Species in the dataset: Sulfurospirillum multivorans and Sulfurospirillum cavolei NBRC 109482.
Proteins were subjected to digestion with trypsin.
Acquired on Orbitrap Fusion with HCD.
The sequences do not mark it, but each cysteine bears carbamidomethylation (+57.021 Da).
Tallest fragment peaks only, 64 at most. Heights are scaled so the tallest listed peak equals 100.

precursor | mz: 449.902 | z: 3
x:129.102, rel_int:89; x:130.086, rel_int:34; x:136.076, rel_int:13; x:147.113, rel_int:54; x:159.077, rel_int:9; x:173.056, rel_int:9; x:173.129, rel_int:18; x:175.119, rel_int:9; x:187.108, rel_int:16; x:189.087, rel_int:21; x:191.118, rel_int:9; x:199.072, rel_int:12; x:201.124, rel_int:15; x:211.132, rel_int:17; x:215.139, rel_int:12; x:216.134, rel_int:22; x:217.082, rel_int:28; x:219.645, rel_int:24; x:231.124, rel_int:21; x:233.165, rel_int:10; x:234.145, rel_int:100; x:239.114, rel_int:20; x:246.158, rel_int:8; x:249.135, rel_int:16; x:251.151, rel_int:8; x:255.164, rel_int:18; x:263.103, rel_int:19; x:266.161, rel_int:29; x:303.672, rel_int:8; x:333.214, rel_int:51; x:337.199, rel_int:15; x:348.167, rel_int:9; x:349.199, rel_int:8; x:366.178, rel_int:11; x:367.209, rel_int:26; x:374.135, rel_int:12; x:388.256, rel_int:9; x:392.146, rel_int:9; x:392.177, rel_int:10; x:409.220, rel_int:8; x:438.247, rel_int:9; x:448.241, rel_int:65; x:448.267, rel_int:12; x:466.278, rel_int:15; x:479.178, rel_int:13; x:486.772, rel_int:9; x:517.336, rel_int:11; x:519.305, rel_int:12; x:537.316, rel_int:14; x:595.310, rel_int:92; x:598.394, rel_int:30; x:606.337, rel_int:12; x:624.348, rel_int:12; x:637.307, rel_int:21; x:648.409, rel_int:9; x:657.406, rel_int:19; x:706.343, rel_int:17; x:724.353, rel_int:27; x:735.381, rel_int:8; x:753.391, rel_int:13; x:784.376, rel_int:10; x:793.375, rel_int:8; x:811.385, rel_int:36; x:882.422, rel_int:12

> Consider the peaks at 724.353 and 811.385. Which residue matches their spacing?
The step is 87.032; serine (S) has residue mass 87.032 and matches it.

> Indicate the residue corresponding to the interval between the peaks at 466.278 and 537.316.
The match is alanine (A): gap 71.038, residue mass 71.037.

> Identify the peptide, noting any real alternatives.
KHTVASEFDVSK
ID confidence: 99%
Other candidates: -

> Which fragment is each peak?
y1	147.113
y2	234.145
y3	333.214
y4	448.241
y5	595.310
y6	724.353
y7	811.385
y8	882.422
b2	266.161
b3	367.209
b4	466.278
b5	537.316
b6	624.348
b7	753.391
y1-H2O	129.102
y1-NH3	130.086
y2-H2O	216.134
y6-H2O	706.343
y7-H2O	793.375
b2-NH3	249.135
b3-H2O	349.199
b4-H2O	448.267
b5-H2O	519.305
b6-H2O	606.337
b6-H2O 2+	303.672
b7-H2O	735.381
int AS	159.077
int TV-CO	173.129
int VS	187.108
int SE-CO	189.087
int SE-H2O	199.072
int TV	201.124
int SE	217.082
int HT	239.114
int FD	263.103
int EFD-H2O	374.135
int EFD	392.146
int HTVA	409.220
int SEFD	479.178